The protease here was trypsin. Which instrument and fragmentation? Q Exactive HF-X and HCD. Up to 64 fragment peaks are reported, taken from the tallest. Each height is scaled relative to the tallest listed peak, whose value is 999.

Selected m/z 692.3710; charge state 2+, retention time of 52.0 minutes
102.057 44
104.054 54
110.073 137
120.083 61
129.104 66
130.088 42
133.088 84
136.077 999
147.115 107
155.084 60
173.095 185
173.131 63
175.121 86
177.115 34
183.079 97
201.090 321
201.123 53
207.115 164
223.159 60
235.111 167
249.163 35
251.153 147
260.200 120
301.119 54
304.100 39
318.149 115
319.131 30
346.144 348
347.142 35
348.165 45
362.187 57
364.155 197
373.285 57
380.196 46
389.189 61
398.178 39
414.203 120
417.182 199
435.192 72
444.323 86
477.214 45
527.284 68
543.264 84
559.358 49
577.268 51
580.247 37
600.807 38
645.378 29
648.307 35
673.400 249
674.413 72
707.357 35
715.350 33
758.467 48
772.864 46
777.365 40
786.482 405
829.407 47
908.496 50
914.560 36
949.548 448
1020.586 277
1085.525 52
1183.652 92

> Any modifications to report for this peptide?
Modifications to report: none.

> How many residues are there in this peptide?
The peptide is 12 residues long.

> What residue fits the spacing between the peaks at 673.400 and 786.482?
The gap comes to 113.082. The residue that fits is leucine or isoleucine (L/I), residue mass 113.084.

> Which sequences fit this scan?
EAYAYLNDAILK, probability 99%

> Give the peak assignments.
136.08,Imm-Y
949.55,y8
786.48,y7
346.14,b3-H2O
201.09,b2
1020.59,y9
673.40,y6
417.18,b4-H2O
364.16,b3
173.10,a2
235.11,internal AY
207.12,internal AY-CO
414.20,internal LNDA
260.20,y2
147.12,y1
183.08,b2-H2O
1183.65,y10
444.32,y4
435.19,b4
129.10,y1-H2O
373.29,y3
301.12,internal NDA
559.36,y5
102.06,a1
130.09,y1-NH3
398.18,internal YAY
580.25,b5-H2O

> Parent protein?
Nudix hydrolase domain-containing protein (C122C_1545, A0ABP2B978, Leuconostoc gasicomitatum), residues 232 to 243 (other genes whose proteins hold it: 1).

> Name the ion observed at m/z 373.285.
What appears at m/z 373.285 is y3, namely the last 3 residues (ILK), charge 1+.

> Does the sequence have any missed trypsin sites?
It has none.